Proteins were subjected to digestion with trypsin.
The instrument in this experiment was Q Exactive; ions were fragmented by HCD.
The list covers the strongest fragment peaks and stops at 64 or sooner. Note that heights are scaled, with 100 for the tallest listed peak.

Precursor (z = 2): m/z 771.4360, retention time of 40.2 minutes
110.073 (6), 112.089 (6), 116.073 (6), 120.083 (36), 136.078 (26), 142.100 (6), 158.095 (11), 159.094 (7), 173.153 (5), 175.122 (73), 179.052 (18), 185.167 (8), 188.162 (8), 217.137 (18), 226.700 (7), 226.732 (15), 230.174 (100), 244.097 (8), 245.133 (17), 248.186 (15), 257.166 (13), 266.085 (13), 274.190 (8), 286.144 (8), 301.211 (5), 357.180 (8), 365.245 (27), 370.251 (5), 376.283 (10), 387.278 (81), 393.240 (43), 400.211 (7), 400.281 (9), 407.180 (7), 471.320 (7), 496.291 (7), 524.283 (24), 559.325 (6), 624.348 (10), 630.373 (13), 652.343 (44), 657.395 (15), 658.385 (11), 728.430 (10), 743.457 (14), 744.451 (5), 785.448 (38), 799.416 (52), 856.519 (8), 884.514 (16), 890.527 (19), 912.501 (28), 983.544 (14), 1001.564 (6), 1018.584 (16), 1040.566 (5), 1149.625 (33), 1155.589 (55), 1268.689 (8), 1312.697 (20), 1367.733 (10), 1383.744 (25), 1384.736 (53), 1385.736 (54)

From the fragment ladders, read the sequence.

The 2+ precursor ion, m/z 771.4360, has neutral mass 1540.857 Da.

The y series is read from the C-terminus and starts from water plus a proton (19.018):
y1 175.122: +156.104 = R
y2 274.190: +99.068 = V
y3 387.278: +113.088 = L/I
y5 559.325: +172.047 = possibly D + G
y6 630.373: +71.048 = A
y7 743.457: +113.084 = L/I
y8 890.527: +147.070 = F
y9 1018.584: +128.057 = Q
y10 1149.625: +131.041 = M
How far from the last y ion to MH+? 392.24 = Y with the terminal +229.16

Reading from the N-terminal end, the b series starts at a proton (1.007):
b1 393.240: +392.233 = Y with the terminal +229.16
b2 524.283: +131.043 = M
b3 652.343: +128.060 = Q
b4 799.416: +147.073 = F
b5 912.501: +113.085 = L/I
b6 983.544: +71.043 = A
b7 1040.566: +57.022 = G
b8 1155.589: +115.023 = D
b9 1268.689: +113.100 = L/I
End of the b ladder to MH+ - H2O: 255.17 = possibly R + V

[+229.1629]-YMQFLAGDLVR, calculated mass 1540.827 Da, is the peptide that was matched. Telling L from I takes more than these masses.

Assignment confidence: 0.99
Matched peaks:
175.122 y(1)
274.190 y(2)
387.278 y(3)
559.325 y(5)
630.373 y(6)
743.457 y(7)
890.527 y(8)
1018.584 y(9)
1149.625 y(10)
393.240 b(1)
524.283 b(2)
652.343 b(3)
799.416 b(4)
912.501 b(5)
983.544 b(6)
1040.566 b(7)
1155.589 b(8)
1268.689 b(9)
1367.733 b(10)
158.095 y(1)-NH3
257.166 y(2)-NH3
370.251 y(3)-NH3
1001.564 y(9)-NH3
365.245 a(1)
496.291 a(2)
624.348 a(3)
884.514 a(5)
244.097 int AGD
286.144 int GDL
357.180 int LAGD
407.180 int MQF
112.089 imm(R-NH3)
120.083 imm(F)
136.078 imm(Y)
230.174 cleaved tag
744.451 y(7) M+1